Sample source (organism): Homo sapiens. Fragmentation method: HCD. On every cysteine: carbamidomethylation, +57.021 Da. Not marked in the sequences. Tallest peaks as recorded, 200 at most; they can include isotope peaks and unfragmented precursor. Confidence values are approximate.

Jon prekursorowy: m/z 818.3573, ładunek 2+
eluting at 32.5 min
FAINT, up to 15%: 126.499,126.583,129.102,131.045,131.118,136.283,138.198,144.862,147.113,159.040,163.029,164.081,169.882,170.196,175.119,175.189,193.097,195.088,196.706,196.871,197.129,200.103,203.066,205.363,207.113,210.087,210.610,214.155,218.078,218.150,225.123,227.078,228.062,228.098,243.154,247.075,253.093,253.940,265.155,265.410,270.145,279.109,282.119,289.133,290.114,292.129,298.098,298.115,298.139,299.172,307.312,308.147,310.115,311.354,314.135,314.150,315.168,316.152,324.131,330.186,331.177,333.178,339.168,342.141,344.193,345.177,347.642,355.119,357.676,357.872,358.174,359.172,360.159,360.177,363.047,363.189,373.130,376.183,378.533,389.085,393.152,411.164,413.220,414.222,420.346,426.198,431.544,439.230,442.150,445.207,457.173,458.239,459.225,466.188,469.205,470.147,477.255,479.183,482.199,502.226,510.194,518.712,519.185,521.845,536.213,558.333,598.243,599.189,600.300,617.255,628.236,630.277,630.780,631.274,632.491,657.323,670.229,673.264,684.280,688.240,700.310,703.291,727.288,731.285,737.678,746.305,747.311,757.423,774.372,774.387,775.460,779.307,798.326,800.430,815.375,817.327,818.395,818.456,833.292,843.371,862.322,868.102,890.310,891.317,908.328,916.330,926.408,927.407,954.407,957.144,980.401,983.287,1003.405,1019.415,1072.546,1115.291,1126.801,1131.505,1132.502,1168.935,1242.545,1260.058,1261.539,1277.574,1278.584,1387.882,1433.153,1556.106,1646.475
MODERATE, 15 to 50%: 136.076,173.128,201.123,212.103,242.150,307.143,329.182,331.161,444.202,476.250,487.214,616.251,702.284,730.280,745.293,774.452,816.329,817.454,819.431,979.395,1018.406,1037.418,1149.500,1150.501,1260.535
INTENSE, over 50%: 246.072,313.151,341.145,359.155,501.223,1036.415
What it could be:
- (+43.01)-DSLQLGYAEDGHCK | 99%
Modifications: carbamylation on the N-terminus
Molecular formula: C67H102N20O26S
Theoretical neutral mass: 1634.6995 Da
Source protein: Carnitine O-palmitoyltransferase 1, liver isoform (CPT1A, P50416)
Residues: 492-505
Species: Homo sapiens
Measured neutral mass: 1634.700 Da
Residues the ladder does not order: none
Annotation: y1-H2O = 129.102 | a1 = 131.045 | Y immonium = 136.076 | y1 = 147.113 | b1 = 159.040 | int(SL-CO) = 173.128 | int(GH) = 195.088 | int(SL) = 201.123 | int(LQ-CO) = 214.155 | a2 = 218.078 | b2-H2O = 228.062 | int(LQ) = 242.150 | int(LQ)+i = 243.154 | b2 = 246.072 | b2+i = 247.075 | y2-H2O = 289.133 | y2-NH3 = 290.114 | int(GYA) = 292.129 | int(HC) = 298.098 | int(QLG) = 299.172 | y2 = 307.143 | y2+i = 308.147 | int(DGH) = 310.115 | int(SLQ) = 329.182 | int(SLQ)+i = 330.186 | a3 = 331.161 | b3-H2O = 341.145 | int(GHC) = 355.119 | b3 = 359.155 | b3+i = 360.159 | y3 = 444.202 | y3+i = 445.207 | b4-H2O = 469.205 | int(DGHC) = 470.147 | b4 = 487.214 | y4 = 501.223 | y4+i = 502.226 | y9-NH3^2 = 510.194 | y9^2 = 518.712 | y5-H2O = 598.243 | b5 = 600.300 | y5 = 616.251 | y5+i = 617.255 | y11-H2O^2 = 630.277 | y11-H2O^2+i = 630.780 | b6 = 657.323 | y6-H2O = 727.288 | y6 = 745.293 | y7-H2O = 798.326 | y7 = 816.329 | y7+i = 817.327 | y8 = 979.395 | y8+i = 980.401 | y9-H2O = 1018.406 | y9-H2O+i = 1019.415 | y9 = 1036.415 | y9+i = 1037.418 | y10 = 1149.500 | y10+i = 1150.501 | y11-NH3 = 1260.535 | y11-NH3+i = 1261.539